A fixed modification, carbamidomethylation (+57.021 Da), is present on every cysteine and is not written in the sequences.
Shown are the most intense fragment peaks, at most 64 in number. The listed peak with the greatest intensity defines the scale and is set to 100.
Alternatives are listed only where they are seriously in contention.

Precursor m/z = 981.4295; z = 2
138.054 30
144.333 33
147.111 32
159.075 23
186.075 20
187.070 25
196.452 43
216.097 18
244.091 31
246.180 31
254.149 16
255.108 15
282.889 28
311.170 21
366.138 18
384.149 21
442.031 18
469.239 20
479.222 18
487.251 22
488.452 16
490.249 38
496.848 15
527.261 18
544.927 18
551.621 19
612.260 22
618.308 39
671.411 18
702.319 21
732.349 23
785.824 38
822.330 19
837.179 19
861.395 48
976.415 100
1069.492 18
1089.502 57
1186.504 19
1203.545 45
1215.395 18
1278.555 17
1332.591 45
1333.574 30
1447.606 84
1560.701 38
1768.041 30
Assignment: GEGGTLDENLDENQDEVK
P(correct): 99%
Other candidates: -
Modified residues: none
Error: -2.7 ppm
Share of listed intensity explained: 55%
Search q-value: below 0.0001
Labelled peaks: 147.111 (y1), 246.180 (y2), 490.249 (y4), 618.308 (y5), 732.349 (y6), 861.395 (y7), 976.415 (y8), 1089.502 (y9), 1203.545 (y10), 1332.591 (y11), 1447.606 (y12), 1560.701 (y13), 187.070 (b2), 244.091 (b3), 1186.504 (y10-NH3), 384.149 (b5-H2O), 612.260 (b7-H2O), 159.075 (a2), 216.097 (a3)

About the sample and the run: The sample material stems from Sparus aurata. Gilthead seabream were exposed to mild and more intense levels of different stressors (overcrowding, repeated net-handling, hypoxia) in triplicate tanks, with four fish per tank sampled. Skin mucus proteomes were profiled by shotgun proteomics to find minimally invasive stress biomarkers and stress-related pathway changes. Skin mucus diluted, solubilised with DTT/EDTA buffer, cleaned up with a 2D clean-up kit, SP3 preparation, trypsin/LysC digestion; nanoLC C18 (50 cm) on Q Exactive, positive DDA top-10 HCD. The sample: material: skin mucus; treatment: hypoxia. The protease here was trypsin. The data come from Q Exactive.